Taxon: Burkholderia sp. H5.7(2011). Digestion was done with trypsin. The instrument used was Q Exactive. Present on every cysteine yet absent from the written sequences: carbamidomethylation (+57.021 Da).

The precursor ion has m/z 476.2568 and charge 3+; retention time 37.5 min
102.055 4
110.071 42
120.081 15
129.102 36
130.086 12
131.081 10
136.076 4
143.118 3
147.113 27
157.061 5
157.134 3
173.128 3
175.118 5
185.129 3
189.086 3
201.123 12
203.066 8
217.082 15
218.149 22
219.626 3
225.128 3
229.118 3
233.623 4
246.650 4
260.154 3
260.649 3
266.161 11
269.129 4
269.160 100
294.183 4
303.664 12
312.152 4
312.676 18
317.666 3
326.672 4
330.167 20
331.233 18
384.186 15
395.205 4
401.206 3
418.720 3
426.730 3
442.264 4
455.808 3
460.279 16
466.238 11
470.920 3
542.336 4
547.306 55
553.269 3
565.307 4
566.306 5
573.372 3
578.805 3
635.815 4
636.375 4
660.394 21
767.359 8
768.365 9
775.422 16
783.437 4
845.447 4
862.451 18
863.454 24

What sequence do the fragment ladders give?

In neutral form, the 3+ precursor at m/z 476.2568 has a mass of 1425.749 Da.

Start at 19.018 (water plus a proton) and follow the y series from the C-terminus:
y1 147.113: +128.095 = K
y2 218.149: +71.036 = A
y3 331.233: +113.084 = L/I
y4 460.279: +129.046 = E
y5 547.306: +87.027 = S
y6 660.394: +113.088 = L/I
y7 775.422: +115.028 = D
y8 862.451: +87.029 = S
Last y ion to whole peptide (MH+): 564.30 = a gap (residues unknown)

b ions in order from the N-terminus, measured from a proton (1.007):
b2 266.161: +265.154 = possibly H + K
b3 395.205: +129.044 = E
b4 466.238: +71.033 = A
b5 565.307: +99.069 = V
b7 767.359: +202.052 = possibly D + S

Partial sequence: [gap 265.154]EAVSDLSELAK. I and L are not distinguished.

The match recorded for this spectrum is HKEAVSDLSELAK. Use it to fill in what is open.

265.154 Da is HK, whose residues add up to 265.154.
The whole peptide comes to 1425.746 Da, against 1425.749 measured.

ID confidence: 99%
Peak annotations:
- imm(E), 102.055
- imm(H), 110.071
- y1-H2O, 129.102
- y1-NH3, 130.086
- y1, 147.113
- int(LA-CO), 157.134
- int(LA), 185.129
- int(SE-CO), 189.086
- y2-NH3, 201.123
- int(SD), 203.066
- int(SE), 217.082
- y2, 218.149
- int(DL), 229.118
- b4(2+), 233.623
- b2, 266.161
- int(LSE-H2O), 312.152
- b6-H2O(2+), 317.666
- b6(2+), 326.672
- int(LSE), 330.167
- y3, 331.233
- b7(2+), 384.186
- b3, 395.205
- y4-H2O, 442.264
- y4, 460.279
- b4, 466.238
- y5, 547.306
- b5, 565.307
- y6, 660.394
- b7, 767.359
- y7, 775.422
- y8, 862.451